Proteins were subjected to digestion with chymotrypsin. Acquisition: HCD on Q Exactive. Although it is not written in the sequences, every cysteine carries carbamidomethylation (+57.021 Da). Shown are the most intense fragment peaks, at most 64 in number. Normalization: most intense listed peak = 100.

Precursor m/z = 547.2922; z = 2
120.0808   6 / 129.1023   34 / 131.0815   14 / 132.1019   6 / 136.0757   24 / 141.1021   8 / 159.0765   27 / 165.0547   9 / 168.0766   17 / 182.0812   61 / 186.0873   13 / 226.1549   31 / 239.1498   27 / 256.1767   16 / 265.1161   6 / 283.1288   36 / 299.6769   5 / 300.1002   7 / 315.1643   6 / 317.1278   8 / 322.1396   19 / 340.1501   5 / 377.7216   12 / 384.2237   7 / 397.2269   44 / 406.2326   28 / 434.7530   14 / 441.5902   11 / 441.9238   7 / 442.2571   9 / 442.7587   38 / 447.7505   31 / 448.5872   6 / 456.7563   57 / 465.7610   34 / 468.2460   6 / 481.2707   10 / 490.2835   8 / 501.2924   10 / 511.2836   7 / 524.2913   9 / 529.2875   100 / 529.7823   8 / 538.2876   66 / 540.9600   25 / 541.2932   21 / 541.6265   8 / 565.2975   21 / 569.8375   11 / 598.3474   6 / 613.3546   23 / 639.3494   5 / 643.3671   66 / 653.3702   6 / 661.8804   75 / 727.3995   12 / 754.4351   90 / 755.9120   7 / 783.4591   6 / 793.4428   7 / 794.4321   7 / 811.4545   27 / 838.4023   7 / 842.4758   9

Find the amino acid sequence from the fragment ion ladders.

For precursor m/z 547.2922 and charge 2+: neutral mass 1092.570 Da.

For the y series, read from the C-terminus and start from water plus a proton (19.018):
y1 182.0812: +163.0634 = Y
y2 283.1288: +101.0476 = T
y3 340.1501: +57.0213 = G
y4 468.2460: +128.0959 = K
y5 565.2975: +97.0515 = P
y7 838.4023: +273.1048 = a gap (could be C(+57.02) + L/I, or S + W, in either order)
Subtract the last y ion from the whole peptide (MH+): 255.17 = a gap (could be R + V, in either order)

b series, reading in from the N-terminus, initial value a proton (1.007):
b2 256.1767: +255.1694 = a gap (could be R + V, in either order)
b3 442.2571: +186.0804 = W
b4 529.2875: +87.0304 = S
b6 754.4351: +225.1476 = a gap (could be K + P, in either order)
b7 811.4545: +57.0194 = G
From the last b ion to the whole peptide (MH+ - H2O): 264.11 = a gap (could be T + Y, in either order)

Putting the steps together: <gap 255.1694>WSPKGTY. This is not a full sequence.

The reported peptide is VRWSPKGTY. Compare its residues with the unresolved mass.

255.1694: VR, 255.170 by calculation
The whole peptide comes to 1092.572 Da, against 1092.570 measured.

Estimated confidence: high
Peak assignments: 131.08 [GT-CO internal] | 136.08 [immonium Y] | 159.08 [GT internal] | 182.08 [y1] | 226.15 [PK internal] | 239.15 [b2-NH3] | 256.18 [b2] | 265.12 [y2-H2O] | 283.13 [y2] | 322.14 [y3-H2O] | 340.15 [y3] | 377.72 [b6++] | 384.22 [PKGT internal] | 397.23 [b7-H2O++] | 406.23 [b7++] | 442.26 [b3] | 447.75 [b8-H2O++] | 456.76 [b8++] | 468.25 [y4] | 501.29 [a4] | 529.29 [b4] | 538.29 [p-H2O++] | 565.30 [y5] | 754.44 [b6] | 783.46 [a7] | 793.44 [b7-H2O] | 794.43 [b7-NH3] | 811.45 [b7] | 838.40 [y7]